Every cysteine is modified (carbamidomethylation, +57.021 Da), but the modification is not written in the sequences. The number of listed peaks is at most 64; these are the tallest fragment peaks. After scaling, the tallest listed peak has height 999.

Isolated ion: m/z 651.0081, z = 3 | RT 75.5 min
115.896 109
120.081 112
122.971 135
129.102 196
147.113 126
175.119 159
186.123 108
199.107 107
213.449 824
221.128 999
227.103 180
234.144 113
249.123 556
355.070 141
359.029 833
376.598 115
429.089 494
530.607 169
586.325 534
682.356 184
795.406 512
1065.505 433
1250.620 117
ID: TFLPELGKPDIEFTESK
P(correct): 90%
Mods: none
Theoretical neutral mass: 1949.9986 Da
Error: +2.0 ppm
Share of listed intensity explained: 54%
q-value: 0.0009
Precursor neutral mass: 1950.002 Da
Fragment annotation:
147.11 → y1+
234.14 → y2+
1065.51 → y9+
1250.62 → y11+
682.36 → y12++
795.41 → y14++
530.61 → y14+++
249.12 → b2+
129.10 → y1-H2O+
221.13 → a2+
186.12 → int GK
199.11 → int PE-CO
227.10 → int PE
120.08 → F immonium

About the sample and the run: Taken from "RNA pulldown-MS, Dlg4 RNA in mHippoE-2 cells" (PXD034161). Biological source: Mus musculus. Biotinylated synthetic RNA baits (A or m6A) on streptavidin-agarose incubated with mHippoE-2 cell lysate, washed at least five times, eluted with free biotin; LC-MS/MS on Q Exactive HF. Sample conditions: strain: mHippoE-2; material: hippocampal cell line lysate; extract: RNA pulldown, streptavidin-agarose, biotin elution. Protein cleavage by trypsin. Acquired on Q Exactive HF.